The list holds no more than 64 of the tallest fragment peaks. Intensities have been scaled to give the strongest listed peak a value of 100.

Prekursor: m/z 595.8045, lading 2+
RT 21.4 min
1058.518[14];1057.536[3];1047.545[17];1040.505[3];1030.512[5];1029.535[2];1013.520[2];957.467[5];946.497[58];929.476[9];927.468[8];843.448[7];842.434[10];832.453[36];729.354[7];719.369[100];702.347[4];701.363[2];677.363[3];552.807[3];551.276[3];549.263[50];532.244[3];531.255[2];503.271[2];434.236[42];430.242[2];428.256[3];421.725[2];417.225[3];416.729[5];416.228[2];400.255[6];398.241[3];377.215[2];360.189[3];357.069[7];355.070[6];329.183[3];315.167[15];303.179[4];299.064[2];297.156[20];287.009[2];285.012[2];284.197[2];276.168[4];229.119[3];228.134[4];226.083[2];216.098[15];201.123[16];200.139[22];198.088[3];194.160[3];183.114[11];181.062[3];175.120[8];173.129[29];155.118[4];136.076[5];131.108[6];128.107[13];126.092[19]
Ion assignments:
- y1 +R, 175.120
- y2 +T, 276.168
- y3 +T, 377.215
- y4 +G, 434.236
- y5 +D, 549.263
- b2 +VT, 201.123
- b3 +N, 315.167
- b4 +I, 428.256
- y3-NH3, 360.189
- y4-H2O, 416.228
- y5-H2O, 531.255
- y5-NH3, 532.244
- b2-H2O, 183.114
- b3-H2O, 297.156
- a2, 173.129
- a4, 400.255
- internal TNI, 329.183
Candidate sequences:
1. VTNIK(mal)DGTTR | 99%
Elemental formula: C48H83N15O20
Mass error: +0.5 ppm
Explained intensity: 33%
Measured neutral mass: 1189.594 Da
Order not shown by the fragments: V1-T2

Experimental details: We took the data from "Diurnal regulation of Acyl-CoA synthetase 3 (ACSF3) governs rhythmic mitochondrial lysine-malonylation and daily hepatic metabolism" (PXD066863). Organism(s): Mus musculus. Sample details: material: liver; genotype: Acsf3 knockdown (sh-Acsf3); time: 21 hour; extract: anti-malonyl-lysine antibody enrichment; spike-in: heavy SILAC liver reference mix. Proteins were cut into peptides with trypsin. The instrument in this experiment was Orbitrap Exploris 480; ions were fragmented by HCD.